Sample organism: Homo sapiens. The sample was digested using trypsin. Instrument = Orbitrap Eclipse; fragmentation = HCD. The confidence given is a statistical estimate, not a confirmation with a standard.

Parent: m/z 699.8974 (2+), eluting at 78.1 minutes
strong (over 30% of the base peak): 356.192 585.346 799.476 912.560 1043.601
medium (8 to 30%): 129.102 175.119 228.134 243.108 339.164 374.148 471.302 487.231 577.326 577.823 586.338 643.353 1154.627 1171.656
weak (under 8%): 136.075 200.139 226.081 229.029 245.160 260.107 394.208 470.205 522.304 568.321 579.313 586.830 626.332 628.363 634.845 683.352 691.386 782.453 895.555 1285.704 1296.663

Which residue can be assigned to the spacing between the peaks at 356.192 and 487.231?
gap=131.039; residue=methionine (M); residue mass=131.040

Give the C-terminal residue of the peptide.
R, that is, arginine.

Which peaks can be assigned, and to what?
175.12 y1 | 471.30 y4 | 585.35 y5 | 799.48 y7 | 912.56 y8 | 1043.60 y9 | 522.30 y9++ | 1171.66 y10 | 586.34 y10++ | 1285.70 y11 | 643.35 y11++ | 228.13 b2 | 356.19 b3 | 487.23 b4 | 568.32 y5-NH3 | 782.45 y7-NH3 | 1154.63 y10-NH3 | 577.33 y10-H2O++ | 577.82 y10-NH3++ | 634.85 y11-NH3++ | 339.16 b3-NH3 | 470.21 b4-NH3 | 683.35 b6-H2O | 200.14 a2 | 691.39 parent-NH3++ | 243.11 NQ internal | 260.11 QM internal | 374.15 NQM internal

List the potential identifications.
INQMLTINPAKR
P(correct): 0.99

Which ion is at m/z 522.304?
m/z 522.304 is identified as y9++, representing the last 9 residues (MLTINPAKR), charge 2+.

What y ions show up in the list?
y1, y4, y5, y7, y8, y9, y10 and y11.

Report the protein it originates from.
Calcium/calmodulin-dependent protein kinase type II subunit beta (CAMK2B, Q13554), residues 249 to 260; number of other genes with the same peptide: 1.

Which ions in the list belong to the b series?
b2, b3 and b4.